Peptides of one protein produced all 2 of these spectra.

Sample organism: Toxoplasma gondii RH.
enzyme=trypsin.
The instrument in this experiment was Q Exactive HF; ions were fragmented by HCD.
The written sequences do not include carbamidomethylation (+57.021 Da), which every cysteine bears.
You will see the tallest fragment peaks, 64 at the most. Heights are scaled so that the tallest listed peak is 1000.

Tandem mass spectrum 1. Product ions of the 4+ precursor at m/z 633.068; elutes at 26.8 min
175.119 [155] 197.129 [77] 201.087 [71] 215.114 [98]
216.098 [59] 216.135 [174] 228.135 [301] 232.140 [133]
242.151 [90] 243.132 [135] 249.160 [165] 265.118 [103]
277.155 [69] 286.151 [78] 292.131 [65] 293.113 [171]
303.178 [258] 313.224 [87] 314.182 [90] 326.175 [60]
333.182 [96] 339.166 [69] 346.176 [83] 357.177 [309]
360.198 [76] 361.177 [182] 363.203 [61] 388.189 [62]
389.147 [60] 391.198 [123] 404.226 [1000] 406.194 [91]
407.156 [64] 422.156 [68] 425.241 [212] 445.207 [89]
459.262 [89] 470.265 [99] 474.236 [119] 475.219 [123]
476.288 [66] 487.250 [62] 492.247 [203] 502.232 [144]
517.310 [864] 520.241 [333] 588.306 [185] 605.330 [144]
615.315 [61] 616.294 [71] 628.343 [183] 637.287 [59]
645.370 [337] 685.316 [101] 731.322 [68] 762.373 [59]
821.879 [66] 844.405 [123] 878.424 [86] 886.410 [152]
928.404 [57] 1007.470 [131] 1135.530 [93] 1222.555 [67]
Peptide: SKAEAES(fo)LYQSKYEELQITAGR (85%)
Ions assigned:
175.119 y(1)
201.087 internal AE
215.114 y(2)-NH3
216.098 internal QS
216.135 b(2)
232.140 y(2)
242.151 internal LQ
243.132 internal EL
249.160 internal LY-CO
265.118 internal YE-CO
277.155 internal LY
286.151 y(3)-NH3
292.131 internal YQ
293.113 internal YE
303.178 y(3)
314.182 y(6)-H2O++
404.226 y(4)
422.156 internal YEE
487.250 b(5)
492.247 internal LYQS
517.310 y(5)
520.241 internal S(fo)LYQ
616.294 b(6)
628.343 y(6)-NH3
645.370 y(6)
731.322 b(7)
821.879 b(14)++
844.405 b(8)
886.410 b(15)++
1007.470 b(9)
1135.530 b(10)
1222.555 b(11)

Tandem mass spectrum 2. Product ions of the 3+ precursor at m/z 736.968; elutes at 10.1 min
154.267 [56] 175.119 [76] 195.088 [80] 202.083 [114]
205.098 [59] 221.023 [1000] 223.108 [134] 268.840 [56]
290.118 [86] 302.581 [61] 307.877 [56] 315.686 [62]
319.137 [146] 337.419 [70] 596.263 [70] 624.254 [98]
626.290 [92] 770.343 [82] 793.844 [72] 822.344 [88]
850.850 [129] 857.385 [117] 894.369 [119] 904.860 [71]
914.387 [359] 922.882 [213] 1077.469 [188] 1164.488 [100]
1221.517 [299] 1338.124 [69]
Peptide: GGSYGSGGGGGGHGSYGSGSSSGGYR (99%)
Ions assigned:
175.119 y(1)
195.088 internal GH
202.083 b(3)
626.290 y(6)
770.343 y(8)
793.844 y(18)++
822.344 y(19)++
850.850 y(20)++
857.385 y(9)
894.369 y(21)++
914.387 y(10)
922.882 y(22)++
1077.469 y(11)
1164.488 y(12)
1221.517 y(13)

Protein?
Keratin, type II cytoskeletal 1 (KRT1, P04264, Homo sapiens).

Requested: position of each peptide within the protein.
SKAEAESLYQSKYEELQITAGR (365-386), GGSYGSGGGGGGHGSYGSGSSSGGYR (563-588).

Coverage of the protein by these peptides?
The covered part amounts to 48 of 644 residues (7%).